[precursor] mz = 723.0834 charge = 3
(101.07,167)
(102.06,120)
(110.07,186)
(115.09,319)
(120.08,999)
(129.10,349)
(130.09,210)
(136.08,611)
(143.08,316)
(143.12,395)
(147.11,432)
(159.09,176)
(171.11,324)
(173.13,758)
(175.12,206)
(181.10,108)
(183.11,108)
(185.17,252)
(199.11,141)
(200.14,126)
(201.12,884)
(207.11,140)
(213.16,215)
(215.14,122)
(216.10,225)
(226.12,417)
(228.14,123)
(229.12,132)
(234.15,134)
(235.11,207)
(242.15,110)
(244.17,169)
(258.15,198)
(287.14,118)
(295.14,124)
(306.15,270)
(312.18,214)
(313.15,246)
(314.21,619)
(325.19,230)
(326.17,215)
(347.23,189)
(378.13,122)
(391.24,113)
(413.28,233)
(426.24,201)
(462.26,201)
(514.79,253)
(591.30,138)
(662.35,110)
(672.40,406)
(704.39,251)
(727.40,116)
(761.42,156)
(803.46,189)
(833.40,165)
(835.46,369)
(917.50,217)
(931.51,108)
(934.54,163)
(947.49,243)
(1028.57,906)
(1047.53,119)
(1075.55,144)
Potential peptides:
1. SLLVLSTPTNLPQVIEDSIK	99%
Modifications: none; Formula: C97H167N23O32; Monoisotopic mass: 2166.2148 Da; Error: +6.3 ppm; Bond coverage: 12 of 19; Protein: FIST domain-containing protein (CAALFM_C501190WA, A0A1D8PN37); Position in protein: 37-56; Neutral mass: 2166.228 Da; Order not fixed by the main ion series: S1-L2, L5-T7, P8-L11, S18-I19
Matched peaks:
(101.07,167) = imm. Q
(102.06,120) = imm. E
(110.07,186) = none
(115.09,319) = none
(120.08,999) = none
(129.10,349) = y1-H2O+
(130.09,210) = y1-NH3+
(136.08,611) = none
(143.08,316) = none
(143.12,395) = none
(147.11,432) = y1+
(159.09,176) = none
(171.11,324) = none
(173.13,758) = a2+
(175.12,206) = none
(181.10,108) = none
(183.11,108) = b2-H2O+
(185.17,252) = none
(199.11,141) = none
(200.14,126) = none
(201.12,884) = b2+
(207.11,140) = none
(213.16,215) = none
(215.14,122) = none
(216.10,225) = none
(226.12,417) = none
(228.14,123) = none
(229.12,132) = none
(234.15,134) = none
(235.11,207) = none
(242.15,110) = none
(244.17,169) = none
(258.15,198) = none
(287.14,118) = none
(295.14,124) = internal PTN-H2O
(306.15,270) = none
(312.18,214) = none
(313.15,246) = internal PTN
(314.21,619) = b3+
(325.19,230) = internal NLP
(326.17,215) = none
(347.23,189) = y3+
(378.13,122) = none
(391.24,113) = none
(413.28,233) = b4+
(426.24,201) = internal PTNL
(462.26,201) = y4+
(514.79,253) = y9++
(591.30,138) = y5+
(662.35,110) = none
(672.40,406) = none
(704.39,251) = y6+
(727.40,116) = y13++
(761.42,156) = none
(803.46,189) = y7+
(833.40,165) = none
(835.46,369) = none
(917.50,217) = none
(931.51,108) = y8+
(934.54,163) = none
(947.49,243) = none
(1028.57,906) = y9+
(1047.53,119) = none
(1075.55,144) = none

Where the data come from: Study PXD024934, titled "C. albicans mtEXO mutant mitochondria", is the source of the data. The sample comes from Candida albicans. Experimental condition: material: isolated mitochondria; extract: FASP trypsin digest. The proteins underwent trypsin digestion. Measured on LTQ Orbitrap Elite (HCD).